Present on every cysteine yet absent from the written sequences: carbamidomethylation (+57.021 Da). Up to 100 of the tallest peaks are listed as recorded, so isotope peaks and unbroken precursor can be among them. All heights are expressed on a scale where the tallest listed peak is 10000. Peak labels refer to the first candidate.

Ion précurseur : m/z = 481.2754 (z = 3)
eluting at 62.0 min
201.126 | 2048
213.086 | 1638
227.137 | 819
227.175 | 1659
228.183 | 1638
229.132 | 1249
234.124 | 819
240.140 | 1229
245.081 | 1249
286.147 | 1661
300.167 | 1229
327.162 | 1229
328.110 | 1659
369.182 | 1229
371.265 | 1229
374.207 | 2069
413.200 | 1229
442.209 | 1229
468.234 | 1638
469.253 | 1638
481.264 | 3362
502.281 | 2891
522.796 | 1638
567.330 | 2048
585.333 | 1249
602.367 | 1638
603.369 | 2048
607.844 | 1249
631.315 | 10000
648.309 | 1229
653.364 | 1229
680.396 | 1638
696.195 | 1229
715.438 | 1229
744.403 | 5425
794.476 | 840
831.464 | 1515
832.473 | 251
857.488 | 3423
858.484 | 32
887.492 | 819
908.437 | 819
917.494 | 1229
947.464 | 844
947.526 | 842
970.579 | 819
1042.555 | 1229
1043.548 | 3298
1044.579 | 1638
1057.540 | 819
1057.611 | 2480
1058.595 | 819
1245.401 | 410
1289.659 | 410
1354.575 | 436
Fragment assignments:
mz,ion
502.281,y4
631.315,y5
744.403,y6
857.488,y7
970.579,y8
1057.611,y9
286.147,b3
585.333,b6
229.132,y2-17
567.330,b6-18
680.396,b7-18
Top hit: GEVVSILLEQQAR
Match probability: 90%
Modified residues: none
Formula: C62H108N18O21
Precursor error: +7.4 ppm
Neutral mass: 1440.804 Da
Order taken from the database: G1-V3, Q10-R13

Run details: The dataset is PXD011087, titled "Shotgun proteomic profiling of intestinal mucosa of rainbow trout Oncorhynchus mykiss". The sample was taken from Oncorhynchus mykiss. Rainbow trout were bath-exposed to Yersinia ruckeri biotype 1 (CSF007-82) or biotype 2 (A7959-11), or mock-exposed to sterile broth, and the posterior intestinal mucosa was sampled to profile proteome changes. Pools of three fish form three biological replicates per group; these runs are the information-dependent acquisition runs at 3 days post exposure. Recorded for this sample: material: posterior intestinal mucosa; treatment: Yersinia ruckeri biotype 1 (CSF007-82) bath exposure; time: 3 days post exposure; extract: FASP tryptic digest. The sample was digested using trypsin. Data were collected on TripleTOF 5600.